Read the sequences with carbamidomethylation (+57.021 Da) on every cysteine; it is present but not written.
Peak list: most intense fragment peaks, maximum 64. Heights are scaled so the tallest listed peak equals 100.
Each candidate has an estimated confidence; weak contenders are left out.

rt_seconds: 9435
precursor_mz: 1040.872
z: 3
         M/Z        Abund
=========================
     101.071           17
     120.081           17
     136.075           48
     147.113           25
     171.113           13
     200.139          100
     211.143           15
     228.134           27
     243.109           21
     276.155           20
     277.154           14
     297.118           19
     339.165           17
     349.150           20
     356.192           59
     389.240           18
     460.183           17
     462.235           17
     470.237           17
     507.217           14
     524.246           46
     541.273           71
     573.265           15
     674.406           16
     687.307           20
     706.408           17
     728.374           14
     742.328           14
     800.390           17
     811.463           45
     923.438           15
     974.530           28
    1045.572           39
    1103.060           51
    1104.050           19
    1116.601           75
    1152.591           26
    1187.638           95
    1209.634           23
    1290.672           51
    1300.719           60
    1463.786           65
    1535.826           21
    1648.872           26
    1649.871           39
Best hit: NLQNAYLVEANELNAYLAAAYHSVVIEK [almost certain]
Molecular formula: C141H218N36O44; Explained intensity: 83%; Backbone bonds with an ion: 18 of 27; Residues whose order the peaks leave open: N1-L2, Y6-L7, E9-L13, N14-A15, S23-V25
Peak labels:
101.071  Q immonium
136.075  Y immonium
147.113  y(1)
200.139  a(2)
228.134  b(2)
243.109  int(QN)
276.155  y(2)
277.154  int(YL)
339.165  b(3)-NH3
349.150  int(NAY)
356.192  b(3)
389.240  y(3)
462.235  int(NAYL)
470.237  b(4)
524.246  b(5)-NH3
541.273  b(5)
674.406  y(6)
687.307  b(6)-NH3
800.390  b(7)-NH3
811.463  y(7)
974.530  y(8)
1045.572  y(9)
1103.060  y(20)++
1116.601  y(10)
1152.591  y(21)++
1187.638  y(11)
1290.672  y(23)++
1300.719  y(12)
1463.786  y(13)
1648.872  y(15)
1649.871  y(15) iso1

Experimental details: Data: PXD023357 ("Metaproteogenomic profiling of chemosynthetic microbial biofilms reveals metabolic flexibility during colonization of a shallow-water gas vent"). The sample: organism: microbial mat metagenome (Epsilon- and Gammaproteobacteria); material: filamentous microbial biofilm; setting: shallow-water marine gas vent, about 3 m depth; extract: total protein, Laemmli buffer and urea, in-gel trypsin digest; method: label-free nanoLC-MS/MS, C18, Q Exactive HF, data-dependent acquisition. Proteolytic enzyme: trypsin.